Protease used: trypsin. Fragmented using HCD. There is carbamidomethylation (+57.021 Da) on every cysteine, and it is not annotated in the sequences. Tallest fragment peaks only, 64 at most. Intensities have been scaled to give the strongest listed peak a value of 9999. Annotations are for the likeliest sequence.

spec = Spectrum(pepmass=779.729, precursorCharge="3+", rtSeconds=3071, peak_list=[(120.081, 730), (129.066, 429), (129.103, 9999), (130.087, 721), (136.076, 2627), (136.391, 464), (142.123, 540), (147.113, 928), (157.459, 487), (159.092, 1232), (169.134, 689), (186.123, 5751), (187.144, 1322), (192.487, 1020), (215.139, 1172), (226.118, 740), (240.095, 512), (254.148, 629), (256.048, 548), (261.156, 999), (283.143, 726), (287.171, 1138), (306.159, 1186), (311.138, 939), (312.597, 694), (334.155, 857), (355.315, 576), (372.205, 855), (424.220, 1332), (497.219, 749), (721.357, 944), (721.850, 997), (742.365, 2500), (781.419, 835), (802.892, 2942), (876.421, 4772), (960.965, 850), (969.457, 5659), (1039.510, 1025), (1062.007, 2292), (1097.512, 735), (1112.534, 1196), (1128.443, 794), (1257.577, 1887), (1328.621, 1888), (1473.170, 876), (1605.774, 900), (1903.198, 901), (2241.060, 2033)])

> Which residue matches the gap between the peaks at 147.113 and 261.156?
The interval measures 114.043 and matches asparagine (N), residue mass 114.043.

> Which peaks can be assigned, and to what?
* 147.113 = y1 +K
* 261.156 = y2 +N
* 424.220 = y3 +Y
* 1257.577 = y10
* 1328.621 = y11 +A
* 721.357 = y12 2+ +I
* 802.892 = y13 2+ +Y
* 876.421 = y14 2+ +F
* 969.457 = y15 2+ +W
* 1062.007 = y17 2+ +GK
* 1112.534 = y18 2+ +T
* 215.139 = b2 +IT
* 129.103 = y1-H2O
* 130.087 = y1-NH3
* 960.965 = y15-NH3 2+
* 254.148 = b3-H2O
* 187.144 = a2
* 186.123 = internal GK
* 283.143 = internal FY-CO
* 287.171 = internal TGK
* 306.159 = internal WF-CO
* 311.138 = internal FY
* 334.155 = internal WF
* 372.205 = internal GKW
* 497.219 = internal WFY
* 120.081 = F immonium
* 136.076 = Y immonium
* 159.092 = W immonium

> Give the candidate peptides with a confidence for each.
ITGKWFYIASAFRNEEYNK (almost certain, 99%)

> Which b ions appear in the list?
b2.

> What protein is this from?
Alpha-1-acid glycoprotein 2 (ORM2, P19652), residues 39 to 57 (shared; other genes: 1).

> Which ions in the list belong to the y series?
y1, y2, y3, y10, y11, y12, y13, y14, y15, y17 and y18.

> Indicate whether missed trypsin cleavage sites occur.
Yes, 2; the enzyme did not cut after K4 and R13.